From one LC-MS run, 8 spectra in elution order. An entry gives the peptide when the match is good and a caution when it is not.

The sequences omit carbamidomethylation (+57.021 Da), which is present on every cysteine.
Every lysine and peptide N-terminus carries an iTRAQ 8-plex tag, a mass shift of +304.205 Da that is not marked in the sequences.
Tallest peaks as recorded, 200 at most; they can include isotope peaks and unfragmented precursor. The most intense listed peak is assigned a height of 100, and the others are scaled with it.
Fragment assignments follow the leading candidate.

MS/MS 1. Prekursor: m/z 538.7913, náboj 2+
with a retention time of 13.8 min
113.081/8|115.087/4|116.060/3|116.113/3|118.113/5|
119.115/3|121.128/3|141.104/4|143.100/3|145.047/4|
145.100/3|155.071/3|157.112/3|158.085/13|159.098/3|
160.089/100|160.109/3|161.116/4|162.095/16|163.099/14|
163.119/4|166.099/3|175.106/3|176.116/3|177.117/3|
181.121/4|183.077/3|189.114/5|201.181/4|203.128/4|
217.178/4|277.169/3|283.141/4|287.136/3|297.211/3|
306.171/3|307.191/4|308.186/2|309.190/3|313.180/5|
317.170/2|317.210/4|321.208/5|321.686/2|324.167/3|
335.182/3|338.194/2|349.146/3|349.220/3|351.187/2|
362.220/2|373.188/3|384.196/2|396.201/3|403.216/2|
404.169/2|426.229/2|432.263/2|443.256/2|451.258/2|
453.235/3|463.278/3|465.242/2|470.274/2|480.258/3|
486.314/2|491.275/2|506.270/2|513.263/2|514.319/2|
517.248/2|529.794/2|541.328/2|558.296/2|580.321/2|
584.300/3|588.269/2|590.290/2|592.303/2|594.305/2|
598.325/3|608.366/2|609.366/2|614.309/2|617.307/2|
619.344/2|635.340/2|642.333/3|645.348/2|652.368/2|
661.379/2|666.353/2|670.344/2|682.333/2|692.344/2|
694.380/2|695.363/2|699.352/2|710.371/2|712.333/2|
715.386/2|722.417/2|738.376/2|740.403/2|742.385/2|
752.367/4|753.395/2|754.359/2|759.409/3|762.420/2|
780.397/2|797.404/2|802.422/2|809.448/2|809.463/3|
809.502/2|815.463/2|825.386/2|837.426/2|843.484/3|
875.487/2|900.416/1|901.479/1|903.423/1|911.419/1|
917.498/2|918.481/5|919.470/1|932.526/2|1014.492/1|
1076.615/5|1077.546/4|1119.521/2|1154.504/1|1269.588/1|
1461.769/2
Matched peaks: no assignments
Likeliest peptide: none found
Measured neutral mass: 1075.568 Da

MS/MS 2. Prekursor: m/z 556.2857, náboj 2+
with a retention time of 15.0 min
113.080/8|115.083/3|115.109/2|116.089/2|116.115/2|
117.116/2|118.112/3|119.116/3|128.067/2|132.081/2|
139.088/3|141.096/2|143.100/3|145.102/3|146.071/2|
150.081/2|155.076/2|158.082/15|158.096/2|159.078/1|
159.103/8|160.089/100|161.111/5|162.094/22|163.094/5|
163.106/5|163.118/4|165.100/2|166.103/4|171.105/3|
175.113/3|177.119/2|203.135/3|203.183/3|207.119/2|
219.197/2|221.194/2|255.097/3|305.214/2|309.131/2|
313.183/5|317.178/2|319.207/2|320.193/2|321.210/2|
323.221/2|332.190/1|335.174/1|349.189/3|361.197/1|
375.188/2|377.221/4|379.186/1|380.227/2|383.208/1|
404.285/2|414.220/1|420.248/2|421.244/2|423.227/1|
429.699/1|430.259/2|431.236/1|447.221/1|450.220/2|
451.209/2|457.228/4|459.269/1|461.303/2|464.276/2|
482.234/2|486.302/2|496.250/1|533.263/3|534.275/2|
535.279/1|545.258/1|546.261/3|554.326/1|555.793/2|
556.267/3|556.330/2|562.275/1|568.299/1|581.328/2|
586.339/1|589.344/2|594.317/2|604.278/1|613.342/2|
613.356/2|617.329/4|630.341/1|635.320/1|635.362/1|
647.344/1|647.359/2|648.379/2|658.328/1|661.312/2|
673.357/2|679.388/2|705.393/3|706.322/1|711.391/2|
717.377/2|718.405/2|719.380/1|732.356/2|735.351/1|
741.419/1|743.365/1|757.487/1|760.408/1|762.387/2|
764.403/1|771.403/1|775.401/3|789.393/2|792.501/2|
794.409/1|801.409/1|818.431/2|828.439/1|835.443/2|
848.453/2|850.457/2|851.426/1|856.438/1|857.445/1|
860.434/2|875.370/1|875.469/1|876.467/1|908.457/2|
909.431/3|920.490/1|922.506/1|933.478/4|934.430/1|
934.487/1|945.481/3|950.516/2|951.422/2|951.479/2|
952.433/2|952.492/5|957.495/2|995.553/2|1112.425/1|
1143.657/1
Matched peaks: no assignments
Likeliest peptide: unidentified
Measured neutral mass: 1110.557 Da

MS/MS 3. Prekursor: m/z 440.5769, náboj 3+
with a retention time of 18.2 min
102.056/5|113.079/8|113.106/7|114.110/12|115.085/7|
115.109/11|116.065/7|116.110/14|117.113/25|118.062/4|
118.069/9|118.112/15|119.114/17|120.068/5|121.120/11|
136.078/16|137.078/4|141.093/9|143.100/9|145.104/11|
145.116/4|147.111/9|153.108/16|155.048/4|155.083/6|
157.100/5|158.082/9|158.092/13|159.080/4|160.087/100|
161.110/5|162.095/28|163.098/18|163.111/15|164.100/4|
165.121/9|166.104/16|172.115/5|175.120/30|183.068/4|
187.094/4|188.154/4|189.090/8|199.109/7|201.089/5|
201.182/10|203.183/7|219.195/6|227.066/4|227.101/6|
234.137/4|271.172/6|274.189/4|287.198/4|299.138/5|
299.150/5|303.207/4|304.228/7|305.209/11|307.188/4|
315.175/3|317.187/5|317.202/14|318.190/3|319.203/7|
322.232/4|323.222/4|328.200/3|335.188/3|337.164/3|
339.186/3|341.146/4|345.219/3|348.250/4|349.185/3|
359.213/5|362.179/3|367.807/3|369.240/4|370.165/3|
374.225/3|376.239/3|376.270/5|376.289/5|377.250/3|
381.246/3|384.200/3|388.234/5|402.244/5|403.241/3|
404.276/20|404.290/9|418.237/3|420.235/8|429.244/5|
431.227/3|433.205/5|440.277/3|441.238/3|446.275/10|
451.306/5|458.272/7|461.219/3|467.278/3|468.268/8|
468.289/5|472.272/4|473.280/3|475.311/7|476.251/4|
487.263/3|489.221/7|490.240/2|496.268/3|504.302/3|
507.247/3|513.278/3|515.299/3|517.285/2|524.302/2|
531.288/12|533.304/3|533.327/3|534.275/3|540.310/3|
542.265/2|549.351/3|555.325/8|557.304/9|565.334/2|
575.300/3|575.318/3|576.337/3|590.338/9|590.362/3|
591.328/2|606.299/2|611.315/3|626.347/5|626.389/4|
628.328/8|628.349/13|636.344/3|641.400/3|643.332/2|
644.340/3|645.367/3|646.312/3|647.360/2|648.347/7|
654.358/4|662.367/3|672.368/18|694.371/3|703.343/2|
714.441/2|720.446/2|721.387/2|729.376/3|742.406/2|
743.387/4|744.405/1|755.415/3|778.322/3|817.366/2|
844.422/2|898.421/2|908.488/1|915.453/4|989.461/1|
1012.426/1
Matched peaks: y1 = 175.12 | y2 = 274.19 | y4 = 458.27 | y5 = 555.33 | y7 = 755.42 | b1 = 468.27 | b2 = 565.33 | b3 = 694.37 | y1-NH3 = 158.09 | Imm-E = 102.06 | Imm-Y = 136.08 | reporter ion = 113.11 | reporter ion = 114.11 | reporter ion = 115.11 | reporter ion = 116.11 | reporter ion = 117.11 | reporter ion = 118.11 | reporter ion = 119.11 | reporter ion = 121.12
Likeliest peptide: YPEAPPSVR (0.50); else other (0.50)
Measured neutral mass: 1318.709 Da

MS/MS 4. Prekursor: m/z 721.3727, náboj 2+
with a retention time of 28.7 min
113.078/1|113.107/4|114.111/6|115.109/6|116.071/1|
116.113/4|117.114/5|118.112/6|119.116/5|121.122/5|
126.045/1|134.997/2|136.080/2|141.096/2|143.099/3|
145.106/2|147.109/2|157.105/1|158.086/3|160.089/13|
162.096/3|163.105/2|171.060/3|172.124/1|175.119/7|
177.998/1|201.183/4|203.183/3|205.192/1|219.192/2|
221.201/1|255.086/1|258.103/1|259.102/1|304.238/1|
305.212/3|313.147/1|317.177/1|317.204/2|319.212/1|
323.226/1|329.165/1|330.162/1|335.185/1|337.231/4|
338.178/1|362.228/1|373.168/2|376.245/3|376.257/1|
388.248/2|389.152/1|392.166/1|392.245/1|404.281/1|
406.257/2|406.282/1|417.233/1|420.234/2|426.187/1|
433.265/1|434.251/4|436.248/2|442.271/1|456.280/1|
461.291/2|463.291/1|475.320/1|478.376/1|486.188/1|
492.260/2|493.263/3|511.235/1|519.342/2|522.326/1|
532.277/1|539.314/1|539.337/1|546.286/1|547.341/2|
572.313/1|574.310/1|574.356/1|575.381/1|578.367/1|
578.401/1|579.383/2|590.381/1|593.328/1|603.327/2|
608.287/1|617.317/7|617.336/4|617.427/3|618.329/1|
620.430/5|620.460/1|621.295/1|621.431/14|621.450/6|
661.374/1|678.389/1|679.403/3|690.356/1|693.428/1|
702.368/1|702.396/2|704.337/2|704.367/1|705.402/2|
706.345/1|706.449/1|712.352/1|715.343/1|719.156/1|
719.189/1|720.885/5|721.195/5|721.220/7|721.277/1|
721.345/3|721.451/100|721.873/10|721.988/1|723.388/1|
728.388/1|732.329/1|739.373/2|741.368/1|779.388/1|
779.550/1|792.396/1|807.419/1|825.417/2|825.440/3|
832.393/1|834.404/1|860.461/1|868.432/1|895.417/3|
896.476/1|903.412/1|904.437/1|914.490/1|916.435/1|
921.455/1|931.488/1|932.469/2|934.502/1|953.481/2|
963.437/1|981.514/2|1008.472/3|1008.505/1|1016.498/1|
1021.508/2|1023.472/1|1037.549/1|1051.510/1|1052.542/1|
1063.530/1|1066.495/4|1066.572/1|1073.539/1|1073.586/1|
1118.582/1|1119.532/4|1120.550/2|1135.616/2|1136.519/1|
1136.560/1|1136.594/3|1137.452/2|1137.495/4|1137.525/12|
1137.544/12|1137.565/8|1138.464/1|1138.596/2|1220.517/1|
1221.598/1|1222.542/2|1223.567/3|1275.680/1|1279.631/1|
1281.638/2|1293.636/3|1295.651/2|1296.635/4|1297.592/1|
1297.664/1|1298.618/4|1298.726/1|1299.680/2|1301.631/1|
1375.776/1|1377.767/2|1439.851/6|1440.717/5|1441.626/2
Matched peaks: no assignments
Likeliest peptide: none found
Measured neutral mass: 1440.731 Da

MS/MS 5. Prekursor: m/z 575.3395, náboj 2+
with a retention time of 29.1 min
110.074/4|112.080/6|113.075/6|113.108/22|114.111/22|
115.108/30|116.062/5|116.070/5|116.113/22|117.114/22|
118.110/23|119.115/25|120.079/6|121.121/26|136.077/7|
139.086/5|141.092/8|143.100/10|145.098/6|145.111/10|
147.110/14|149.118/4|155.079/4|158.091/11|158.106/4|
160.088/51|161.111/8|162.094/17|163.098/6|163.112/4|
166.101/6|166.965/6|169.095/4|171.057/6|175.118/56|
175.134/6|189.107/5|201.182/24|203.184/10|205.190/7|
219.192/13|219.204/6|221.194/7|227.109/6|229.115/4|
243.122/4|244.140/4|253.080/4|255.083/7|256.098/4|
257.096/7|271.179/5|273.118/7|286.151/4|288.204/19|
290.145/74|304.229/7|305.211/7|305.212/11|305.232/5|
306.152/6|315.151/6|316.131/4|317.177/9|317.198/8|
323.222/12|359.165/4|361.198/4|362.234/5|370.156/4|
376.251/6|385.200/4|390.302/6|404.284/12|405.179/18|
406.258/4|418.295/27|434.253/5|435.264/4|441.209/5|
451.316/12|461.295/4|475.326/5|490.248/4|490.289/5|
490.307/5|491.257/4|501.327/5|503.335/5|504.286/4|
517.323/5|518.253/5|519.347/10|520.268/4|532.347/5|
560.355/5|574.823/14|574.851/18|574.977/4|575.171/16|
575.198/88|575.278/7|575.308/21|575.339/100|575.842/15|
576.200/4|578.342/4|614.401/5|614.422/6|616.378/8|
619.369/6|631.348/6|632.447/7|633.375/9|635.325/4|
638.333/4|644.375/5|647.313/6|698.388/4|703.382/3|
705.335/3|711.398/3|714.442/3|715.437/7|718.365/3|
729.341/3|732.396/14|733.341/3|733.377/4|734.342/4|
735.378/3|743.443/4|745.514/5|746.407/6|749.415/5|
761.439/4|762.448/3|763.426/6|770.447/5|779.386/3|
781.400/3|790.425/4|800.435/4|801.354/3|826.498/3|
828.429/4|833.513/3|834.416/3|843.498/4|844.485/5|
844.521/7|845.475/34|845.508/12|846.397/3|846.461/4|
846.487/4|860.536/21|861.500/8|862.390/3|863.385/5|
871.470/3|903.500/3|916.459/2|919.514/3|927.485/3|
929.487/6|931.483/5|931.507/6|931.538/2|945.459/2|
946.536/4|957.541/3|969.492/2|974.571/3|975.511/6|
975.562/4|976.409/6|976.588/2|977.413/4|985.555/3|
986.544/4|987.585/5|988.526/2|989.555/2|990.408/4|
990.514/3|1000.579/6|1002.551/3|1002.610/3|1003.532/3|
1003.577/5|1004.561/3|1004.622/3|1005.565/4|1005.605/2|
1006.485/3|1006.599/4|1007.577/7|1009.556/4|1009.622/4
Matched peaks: y1 = 175.12 | y2 = 290.15 | y3 = 405.18 | y4 = 518.25 | y5 = 631.35 | b1 = 406.26 | b2 = 519.35 | b4 = 745.51 | b5 = 860.54 | b6 = 975.56 | y1-NH3 = 158.09 | y2-NH3 = 273.12 | b2-H2O = 501.33 | b3-H2O = 614.42 | b6-H2O = 957.54 | precursor²⁺ = 575.34 | tag ion = 305.21 | reporter ion = 113.11 | reporter ion = 114.11 | reporter ion = 115.11 | reporter ion = 116.11 | reporter ion = 117.11 | reporter ion = 118.11 | reporter ion = 119.12 | reporter ion = 121.12 | precursor²⁺ 13C = 575.84
Likeliest peptide: TLIIDDR (0.45); else LTIIDDR (0.15); else other (0.40)
The order of two neighbouring residues is in doubt.
Measured neutral mass: 1148.664 Da

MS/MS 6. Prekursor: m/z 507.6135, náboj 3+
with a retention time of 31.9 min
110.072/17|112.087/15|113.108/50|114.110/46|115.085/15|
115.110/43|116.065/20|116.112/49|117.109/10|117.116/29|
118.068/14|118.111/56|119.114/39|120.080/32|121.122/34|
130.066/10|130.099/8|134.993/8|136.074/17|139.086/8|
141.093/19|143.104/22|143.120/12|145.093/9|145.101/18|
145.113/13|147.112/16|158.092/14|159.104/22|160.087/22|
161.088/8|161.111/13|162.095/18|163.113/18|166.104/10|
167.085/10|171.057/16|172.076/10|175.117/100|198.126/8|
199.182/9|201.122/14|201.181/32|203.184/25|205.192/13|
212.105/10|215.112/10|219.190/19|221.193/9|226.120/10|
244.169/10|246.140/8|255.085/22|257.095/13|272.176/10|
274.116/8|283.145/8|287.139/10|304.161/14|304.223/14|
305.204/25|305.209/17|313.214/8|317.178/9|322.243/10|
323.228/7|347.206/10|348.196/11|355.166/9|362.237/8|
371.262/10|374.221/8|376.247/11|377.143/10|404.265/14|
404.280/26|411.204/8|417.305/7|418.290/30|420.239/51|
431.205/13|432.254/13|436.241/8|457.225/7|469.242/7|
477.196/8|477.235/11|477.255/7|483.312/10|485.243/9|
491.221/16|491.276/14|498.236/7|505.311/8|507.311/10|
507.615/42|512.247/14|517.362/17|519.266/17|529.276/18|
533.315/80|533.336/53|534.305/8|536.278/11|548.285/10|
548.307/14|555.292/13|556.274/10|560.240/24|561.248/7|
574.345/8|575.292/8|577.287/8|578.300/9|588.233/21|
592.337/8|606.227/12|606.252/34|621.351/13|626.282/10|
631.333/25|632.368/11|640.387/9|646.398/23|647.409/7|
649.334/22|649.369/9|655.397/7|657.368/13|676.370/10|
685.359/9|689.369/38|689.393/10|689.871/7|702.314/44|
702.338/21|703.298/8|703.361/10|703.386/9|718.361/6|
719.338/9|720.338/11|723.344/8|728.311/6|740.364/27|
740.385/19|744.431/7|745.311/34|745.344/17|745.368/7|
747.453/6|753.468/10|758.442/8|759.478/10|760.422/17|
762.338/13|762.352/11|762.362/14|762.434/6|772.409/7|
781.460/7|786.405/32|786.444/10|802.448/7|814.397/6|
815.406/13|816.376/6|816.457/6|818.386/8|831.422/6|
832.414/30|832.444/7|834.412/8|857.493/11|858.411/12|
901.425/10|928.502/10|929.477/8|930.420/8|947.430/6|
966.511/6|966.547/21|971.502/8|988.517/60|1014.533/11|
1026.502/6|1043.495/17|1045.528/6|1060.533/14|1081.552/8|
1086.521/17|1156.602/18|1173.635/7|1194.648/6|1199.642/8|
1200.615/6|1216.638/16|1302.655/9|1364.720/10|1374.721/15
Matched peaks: no assignments
Likeliest peptide: no peptide assigned
Measured neutral mass: 1519.819 Da

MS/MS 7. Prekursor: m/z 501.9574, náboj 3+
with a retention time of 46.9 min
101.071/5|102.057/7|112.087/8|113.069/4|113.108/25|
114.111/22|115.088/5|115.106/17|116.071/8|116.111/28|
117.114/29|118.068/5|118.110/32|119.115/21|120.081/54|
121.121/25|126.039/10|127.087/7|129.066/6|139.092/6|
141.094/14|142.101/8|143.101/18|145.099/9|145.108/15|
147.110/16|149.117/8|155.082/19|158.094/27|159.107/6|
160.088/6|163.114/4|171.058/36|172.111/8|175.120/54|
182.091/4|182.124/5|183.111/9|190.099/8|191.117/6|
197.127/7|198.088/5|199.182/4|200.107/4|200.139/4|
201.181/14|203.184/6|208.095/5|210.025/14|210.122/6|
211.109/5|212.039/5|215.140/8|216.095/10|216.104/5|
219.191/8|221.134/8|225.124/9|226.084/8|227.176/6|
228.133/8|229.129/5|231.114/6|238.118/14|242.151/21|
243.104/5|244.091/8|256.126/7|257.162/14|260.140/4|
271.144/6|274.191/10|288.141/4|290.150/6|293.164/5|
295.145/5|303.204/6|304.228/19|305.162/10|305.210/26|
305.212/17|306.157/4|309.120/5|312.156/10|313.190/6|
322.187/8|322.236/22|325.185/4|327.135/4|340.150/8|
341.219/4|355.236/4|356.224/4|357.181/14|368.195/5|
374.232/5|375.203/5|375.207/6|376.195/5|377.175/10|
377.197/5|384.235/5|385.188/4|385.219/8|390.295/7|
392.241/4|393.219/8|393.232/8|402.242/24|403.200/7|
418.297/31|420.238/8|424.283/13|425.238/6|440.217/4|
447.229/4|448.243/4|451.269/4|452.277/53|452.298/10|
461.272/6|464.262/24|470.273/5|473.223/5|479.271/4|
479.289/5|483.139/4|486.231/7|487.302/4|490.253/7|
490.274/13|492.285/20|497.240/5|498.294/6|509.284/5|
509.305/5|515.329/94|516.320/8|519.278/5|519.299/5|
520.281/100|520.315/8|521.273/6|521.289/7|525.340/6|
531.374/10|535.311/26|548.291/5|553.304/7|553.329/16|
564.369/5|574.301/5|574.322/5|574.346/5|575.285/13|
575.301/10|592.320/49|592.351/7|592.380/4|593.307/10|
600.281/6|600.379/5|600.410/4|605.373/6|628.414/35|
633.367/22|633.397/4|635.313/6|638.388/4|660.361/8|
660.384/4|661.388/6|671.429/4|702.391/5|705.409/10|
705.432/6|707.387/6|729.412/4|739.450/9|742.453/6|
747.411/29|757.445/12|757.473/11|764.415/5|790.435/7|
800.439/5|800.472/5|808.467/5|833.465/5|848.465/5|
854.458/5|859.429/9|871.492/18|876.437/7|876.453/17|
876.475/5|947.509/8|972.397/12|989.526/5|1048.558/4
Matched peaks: no assignments
Likeliest peptide: no confident match
Measured neutral mass: 1502.850 Da

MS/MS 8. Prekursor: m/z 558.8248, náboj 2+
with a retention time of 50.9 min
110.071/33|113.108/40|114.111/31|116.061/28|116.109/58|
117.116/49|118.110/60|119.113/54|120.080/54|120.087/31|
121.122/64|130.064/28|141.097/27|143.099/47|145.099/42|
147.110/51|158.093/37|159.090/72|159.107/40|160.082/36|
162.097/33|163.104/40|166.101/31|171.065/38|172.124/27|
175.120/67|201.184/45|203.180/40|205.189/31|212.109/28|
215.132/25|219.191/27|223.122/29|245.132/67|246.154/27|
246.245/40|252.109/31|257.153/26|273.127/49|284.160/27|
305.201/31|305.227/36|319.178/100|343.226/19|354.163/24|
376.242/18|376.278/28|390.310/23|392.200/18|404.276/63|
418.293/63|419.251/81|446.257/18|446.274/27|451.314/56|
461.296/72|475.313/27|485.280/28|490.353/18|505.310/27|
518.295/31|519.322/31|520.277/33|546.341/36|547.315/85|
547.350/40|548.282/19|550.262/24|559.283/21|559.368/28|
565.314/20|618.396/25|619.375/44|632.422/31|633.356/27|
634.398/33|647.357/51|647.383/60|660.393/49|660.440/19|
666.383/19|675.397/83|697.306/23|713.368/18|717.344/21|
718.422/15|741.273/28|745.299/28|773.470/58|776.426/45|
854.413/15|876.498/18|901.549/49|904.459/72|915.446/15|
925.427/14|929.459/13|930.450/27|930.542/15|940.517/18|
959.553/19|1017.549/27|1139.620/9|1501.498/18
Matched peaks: no assignments
Likeliest peptide: unassigned
Measured neutral mass: 1115.635 Da

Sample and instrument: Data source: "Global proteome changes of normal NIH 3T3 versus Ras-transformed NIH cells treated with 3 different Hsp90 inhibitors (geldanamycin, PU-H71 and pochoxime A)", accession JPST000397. Taxonomy: Mus musculus. Sample conditions: material: cultured fibroblast cells; time: 24 h treatment; medium: DMEM with 10% fetal bovine serum; mixed in run: normal NIH-3T3 and Ras-transformed NIH-3T3 cells treated with vehicle (DMSO), geldanamycin, PU-H71 or pochoxime A. Protease for the digest: trypsin. Acquisition was done on TripleTOF 5600.